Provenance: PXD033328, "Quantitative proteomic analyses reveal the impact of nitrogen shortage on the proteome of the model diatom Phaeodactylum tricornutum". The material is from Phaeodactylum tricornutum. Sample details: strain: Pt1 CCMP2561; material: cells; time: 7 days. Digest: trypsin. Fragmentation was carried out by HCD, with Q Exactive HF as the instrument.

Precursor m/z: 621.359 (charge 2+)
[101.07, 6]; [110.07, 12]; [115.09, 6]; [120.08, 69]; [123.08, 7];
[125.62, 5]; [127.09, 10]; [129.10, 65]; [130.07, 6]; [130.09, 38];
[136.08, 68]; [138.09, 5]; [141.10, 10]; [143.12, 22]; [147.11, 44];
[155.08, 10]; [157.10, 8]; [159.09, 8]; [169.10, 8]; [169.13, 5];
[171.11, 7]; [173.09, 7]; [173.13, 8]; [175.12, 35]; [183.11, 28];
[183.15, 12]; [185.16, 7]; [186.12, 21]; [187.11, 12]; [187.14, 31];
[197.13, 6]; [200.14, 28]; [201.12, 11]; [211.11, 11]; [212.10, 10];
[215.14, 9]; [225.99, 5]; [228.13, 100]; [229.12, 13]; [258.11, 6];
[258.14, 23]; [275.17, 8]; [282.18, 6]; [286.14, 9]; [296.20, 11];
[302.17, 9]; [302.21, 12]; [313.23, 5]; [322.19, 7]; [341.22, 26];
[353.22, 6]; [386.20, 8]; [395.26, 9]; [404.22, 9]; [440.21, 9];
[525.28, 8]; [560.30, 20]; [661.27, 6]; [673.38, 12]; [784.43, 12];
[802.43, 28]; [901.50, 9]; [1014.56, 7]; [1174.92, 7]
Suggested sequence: LNLVELGVEQK (prob. 99%)
Formula: C55H96N14O18 | Explained intensity: 45% | Bond coverage: 8 of 10 | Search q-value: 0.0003 | Measured neutral mass: 1240.703 Da
Peak assignments: 147.11 y1; 275.17 y2; 404.22 y3; 560.30 y5; 673.38 y6; 802.43 y7; 901.50 y8; 1014.56 y9; 228.13 b2; 341.22 b3; 129.10 y1-H2O; 130.09 y1-NH3; 258.14 y2-NH3; 386.20 y3-H2O; 784.43 y7-H2O; 211.11 b2-NH3; 200.14 a2; 313.23 a3; 286.14 int. GVE; 101.07 imm Q